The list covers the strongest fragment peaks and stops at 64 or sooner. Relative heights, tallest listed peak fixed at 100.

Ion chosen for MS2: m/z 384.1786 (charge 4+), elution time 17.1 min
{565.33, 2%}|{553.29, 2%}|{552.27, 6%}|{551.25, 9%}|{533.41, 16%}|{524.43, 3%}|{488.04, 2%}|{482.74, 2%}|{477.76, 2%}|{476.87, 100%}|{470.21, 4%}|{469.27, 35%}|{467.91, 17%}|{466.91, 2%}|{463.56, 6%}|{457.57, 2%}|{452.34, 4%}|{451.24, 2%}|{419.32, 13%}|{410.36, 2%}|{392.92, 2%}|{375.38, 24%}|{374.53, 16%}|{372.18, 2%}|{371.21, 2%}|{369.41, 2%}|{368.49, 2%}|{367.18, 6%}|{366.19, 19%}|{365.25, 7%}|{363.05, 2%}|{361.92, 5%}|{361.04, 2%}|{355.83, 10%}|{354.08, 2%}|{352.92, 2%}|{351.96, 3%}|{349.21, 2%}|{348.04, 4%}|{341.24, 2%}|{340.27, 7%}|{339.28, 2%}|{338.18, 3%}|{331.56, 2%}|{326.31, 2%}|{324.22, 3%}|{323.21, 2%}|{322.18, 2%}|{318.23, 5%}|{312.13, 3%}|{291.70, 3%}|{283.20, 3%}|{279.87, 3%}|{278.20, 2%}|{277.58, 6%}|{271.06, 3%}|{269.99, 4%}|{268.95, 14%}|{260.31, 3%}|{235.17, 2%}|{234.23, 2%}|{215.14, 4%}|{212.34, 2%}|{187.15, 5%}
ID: AGPNELDDSDHHVK - secure, 99%
Chemical formula: C63H96N20O25 | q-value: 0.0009 | Measured neutral mass: 1532.685 Da | Residues the ladder does not order: A1-E5, D8-K14
Peaks accounted for:
{565.33, 2%} [none]|{553.29, 2%} [none]|{552.27, 6%} [none]|{551.25, 9%} [none]|{533.41, 16%} [y9²⁺]|{524.43, 3%} [none]|{488.04, 2%} [none]|{482.74, 2%} [none]|{477.76, 2%} [none]|{476.87, 100%} [y8²⁺]|{470.21, 4%} [b5 isotope]|{469.27, 35%} [b5]|{467.91, 17%} [y8-H2O²⁺]|{466.91, 2%} [none]|{463.56, 6%} [none]|{457.57, 2%} [none]|{452.34, 4%} [none]|{451.24, 2%} [none]|{419.32, 13%} [y7²⁺]|{410.36, 2%} [none]|{392.92, 2%} [none]|{375.38, 24%} [none]|{374.53, 16%} [none]|{372.18, 2%} [none]|{371.21, 2%} [none]|{369.41, 2%} [none]|{368.49, 2%} [none]|{367.18, 6%} [y3-NH3 isotope]|{366.19, 19%} [y3-NH3]|{365.25, 7%} [none]|{363.05, 2%} [none]|{361.92, 5%} [none]|{361.04, 2%} [none]|{355.83, 10%} [none]|{354.08, 2%} [none]|{352.92, 2%} [none]|{351.96, 3%} [none]|{349.21, 2%} [none]|{348.04, 4%} [none]|{341.24, 2%} [none]|{340.27, 7%} [none]|{339.28, 2%} [none]|{338.18, 3%} [none]|{331.56, 2%} [none]|{326.31, 2%} [none]|{324.22, 3%} [none]|{323.21, 2%} [none]|{322.18, 2%} [none]|{318.23, 5%} [none]|{312.13, 3%} [none]|{291.70, 3%} [none]|{283.20, 3%} [none]|{279.87, 3%} [none]|{278.20, 2%} [none]|{277.58, 6%} [none]|{271.06, 3%} [none]|{269.99, 4%} [none]|{268.95, 14%} [none]|{260.31, 3%} [none]|{235.17, 2%} [none]|{234.23, 2%} [none]|{215.14, 4%} [none]|{212.34, 2%} [none]|{187.15, 5%} [none]

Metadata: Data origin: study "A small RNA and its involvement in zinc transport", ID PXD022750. The analysed material came from Haloferax volcanii. Experimental condition: strain: H66; genotype: wild type; material: cells; extract: cytosolic fraction; medium: Hv-Ca medium with uracil; time: exponential phase (OD650 0.6-0.74). The proteins had been digested by trypsin. Acquisition: CID on LTQ Orbitrap Velos. Fragment masses are of low resolution, good to about 0.5 m/z.